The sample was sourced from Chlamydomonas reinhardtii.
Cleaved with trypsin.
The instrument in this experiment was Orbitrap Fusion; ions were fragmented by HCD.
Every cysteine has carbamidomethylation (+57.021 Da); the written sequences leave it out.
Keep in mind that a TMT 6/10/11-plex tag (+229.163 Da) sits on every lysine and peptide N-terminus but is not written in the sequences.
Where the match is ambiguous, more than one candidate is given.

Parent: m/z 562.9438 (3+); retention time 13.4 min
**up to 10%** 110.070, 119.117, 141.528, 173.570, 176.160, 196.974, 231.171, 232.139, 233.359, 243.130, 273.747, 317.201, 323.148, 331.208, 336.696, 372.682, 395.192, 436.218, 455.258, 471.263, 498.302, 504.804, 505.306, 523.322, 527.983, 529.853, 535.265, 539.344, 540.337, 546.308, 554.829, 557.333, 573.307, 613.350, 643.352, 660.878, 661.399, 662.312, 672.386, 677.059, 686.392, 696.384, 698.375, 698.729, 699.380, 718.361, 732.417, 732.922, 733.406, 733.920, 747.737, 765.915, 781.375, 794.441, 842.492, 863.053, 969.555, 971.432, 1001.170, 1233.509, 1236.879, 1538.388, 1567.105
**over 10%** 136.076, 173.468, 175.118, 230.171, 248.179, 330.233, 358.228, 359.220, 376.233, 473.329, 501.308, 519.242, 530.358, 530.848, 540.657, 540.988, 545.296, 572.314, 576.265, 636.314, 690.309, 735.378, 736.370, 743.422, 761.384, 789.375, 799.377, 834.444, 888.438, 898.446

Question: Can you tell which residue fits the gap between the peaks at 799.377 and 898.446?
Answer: The step is 99.069; valine (V) has residue mass 99.068 and matches it.

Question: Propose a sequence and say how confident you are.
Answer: ECGNVVYTNVM(ox)R
Assignment confidence: very strong

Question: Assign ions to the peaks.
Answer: 175.118 -> y1, 535.265 -> y4, 636.314 -> y5, 799.377 -> y6, 898.446 -> y7, 519.242 -> b2, 576.265 -> b3, 690.309 -> b4, 789.375 -> b5, 888.438 -> b6, 572.314 -> y5-CH4SO, 735.378 -> y6-CH4SO, 781.375 -> y6-H2O, 834.444 -> y7-CH4SO, 662.312 -> a4, 761.384 -> a5, 136.076 -> imm. Y, 230.171 -> cleaved tag, 231.171 -> cleaved tag iso1

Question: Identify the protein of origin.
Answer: Gbp1p (GBP1, Q39568), residues 33 to 44.

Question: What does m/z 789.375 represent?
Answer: The ion b5 gives the peak at m/z 789.375; it corresponds to the first 5 residues (ECGNV), charge 1+.

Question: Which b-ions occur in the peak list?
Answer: b2, b3, b4, b5 and b6.

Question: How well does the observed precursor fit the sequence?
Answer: That is an error of +1.6 ppm, since the calculated m/z is 562.9429.